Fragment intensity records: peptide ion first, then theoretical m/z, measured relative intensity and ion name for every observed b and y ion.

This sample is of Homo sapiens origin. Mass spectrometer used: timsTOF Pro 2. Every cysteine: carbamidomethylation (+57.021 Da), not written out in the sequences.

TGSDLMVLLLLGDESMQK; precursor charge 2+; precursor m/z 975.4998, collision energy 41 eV
[
361.135 124 <b4>
406.212 144 <y3>
474.219 359 <b5>
493.244 313 <y4>
605.260 405 <b6>
622.286 353 <y5>
704.328 607 <b7>
737.313 131 <y6>
794.335 999 <y7>
817.412 72 <b8>
907.419 320 <y8>
930.496 255 <b9>
1020.503 372 <y9>
1043.581 725 <b10>
1133.587 359 <y10>
1156.665 424 <b11>
1213.686 183 <b12>
1246.671 594 <y11>
]

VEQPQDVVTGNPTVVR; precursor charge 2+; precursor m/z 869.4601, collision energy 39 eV
[
274.187 685 <y2>
357.177 999 <b3>
373.256 509 <y3>
571.356 600 <y5>
582.288 366 <b5>
685.399 490 <y6>
697.315 457 <b6>
742.421 202 <y7>
796.384 392 <b7>
843.468 718 <y8>
895.452 176 <b8>
942.537 444 <y9>
996.500 561 <b9>
1041.605 131 <y10>
1053.521 274 <b10>
1156.632 157 <y11>
1167.564 59 <b11>
1284.691 281 <y12>
1381.743 424 <y13>
]

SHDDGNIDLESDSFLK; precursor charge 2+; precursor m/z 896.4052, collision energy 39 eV
[
225.098 456 <b2>
260.197 519 <y2>
340.125 496 <b3>
455.152 873 <b4>
494.297 598 <y4>
512.174 338 <b5>
609.324 480 <y5>
626.216 362 <b6>
696.356 212 <y6>
739.301 999 <b7>
825.399 370 <y7>
854.328 79 <b8>
938.483 472 <y8>
967.412 197 <b9>
1053.510 236 <y9>
1096.454 346 <b10>
1280.637 378 <y11>
1298.513 440 <b12>
1452.685 393 <y13>
]

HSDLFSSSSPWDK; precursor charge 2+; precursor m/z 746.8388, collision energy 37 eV
[
225.098 309 <b2>
340.125 519 <b3>
448.219 184 <y3>
453.209 309 <b4>
545.272 999 <y4>
600.278 368 <b5>
632.304 644 <y5>
687.310 467 <b6>
719.336 539 <y6>
774.342 480 <b7>
806.368 302 <y7>
893.400 552 <y8>
948.406 223 <b9>
1040.468 263 <y9>
1153.552 434 <y10>
1231.538 210 <b11>
1268.579 66 <y11>
1346.565 342 <b12>
1355.611 335 <y12>
]

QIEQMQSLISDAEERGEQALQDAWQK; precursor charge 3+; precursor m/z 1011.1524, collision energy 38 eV
[
371.193 999 <b3>
499.251 360 <b4>
532.288 380 <y4>
630.292 374 <b5>
647.315 605 <y5>
775.373 170 <y6>
845.382 544 <b7>
937.437 394 <y16^2+>
958.466 421 <b8>
959.495 380 <y8>
972.952 211 <b17^2+>
980.953 632 <y17^2+>
1037.495 374 <y18^2+>
1094.037 299 <y19^2+>
1137.553 333 <y20^2+>
1201.583 523 <y21^2+>
1250.585 482 <b22^2+>
1267.103 380 <y22^2+>
1331.132 591 <y23^2+>
1395.654 639 <y24^2+>
]

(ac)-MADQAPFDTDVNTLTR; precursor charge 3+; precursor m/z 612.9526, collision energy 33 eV
[
245.095 926 <b2>
604.341 889 <y5>
656.271 719 <b6>
675.338 999 <y12^2+>
703.410 353 <y6>
818.437 926 <y7>
]

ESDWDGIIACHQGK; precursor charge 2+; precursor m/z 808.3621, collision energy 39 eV
[
332.109 532 <b3>
332.193 453 <y3>
469.252 467 <y4>
518.188 165 <b4>
629.282 367 <y5>
633.215 510 <b5>
690.237 819 <b6>
700.320 999 <y6>
803.321 539 <b7>
813.404 439 <y7>
916.405 639 <b8>
926.488 86 <y8>
983.509 439 <y9>
987.442 755 <b9>
1098.536 481 <y10>
1284.531 144 <b11>
1284.615 259 <y11>
]

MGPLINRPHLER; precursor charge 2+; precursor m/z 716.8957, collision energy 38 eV
[
286.122 579 <b3>
512.290 894 <b5>
554.305 999 <y4>
651.357 771 <y5>
782.434 806 <b7>
1016.546 614 <b9>
1258.672 403 <b11>
]

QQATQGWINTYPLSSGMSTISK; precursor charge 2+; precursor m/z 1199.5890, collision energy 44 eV
[
557.268 999 <b5>
800.369 333 <b7>
897.435 474 <y9>
913.453 602 <b8>
1107.571 333 <y11>
1128.543 563 <b10>
1291.607 743 <b11>
1485.725 307 <y14>
]

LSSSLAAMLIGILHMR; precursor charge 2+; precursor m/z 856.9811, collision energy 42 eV
[
375.187 564 <b4>
443.218 518 <y3>
556.302 629 <y4>
559.309 462 <b6>
630.346 990 <b7>
669.386 999 <y5>
726.408 435 <y6>
761.386 500 <b8>
839.492 398 <y7>
874.470 314 <b9>
952.576 361 <y8>
1083.617 204 <y9>
1154.654 490 <y10>
1225.691 574 <y11>
]

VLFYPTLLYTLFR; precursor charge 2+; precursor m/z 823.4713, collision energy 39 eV
[
213.160 203 <b2>
360.228 999 <b3>
435.271 226 <y3>
523.292 348 <b4>
536.319 406 <y4>
699.382 398 <y5>
721.392 264 <b6>
812.466 306 <y6>
834.476 165 <b7>
925.551 203 <y7>
1026.598 214 <y8>
1123.651 647 <y9>
1286.714 180 <y10>
1433.783 214 <y11>
]

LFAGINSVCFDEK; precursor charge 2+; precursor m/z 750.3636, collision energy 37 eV
[
261.160 707 <b2>
332.197 339 <b3>
389.218 716 <b4>
391.182 386 <y3>
502.302 754 <b5>
698.281 198 <y5>
884.382 528 <y7>
998.425 85 <y8>
1111.509 386 <y9>
1168.530 999 <y10>
1239.567 94 <y11>
]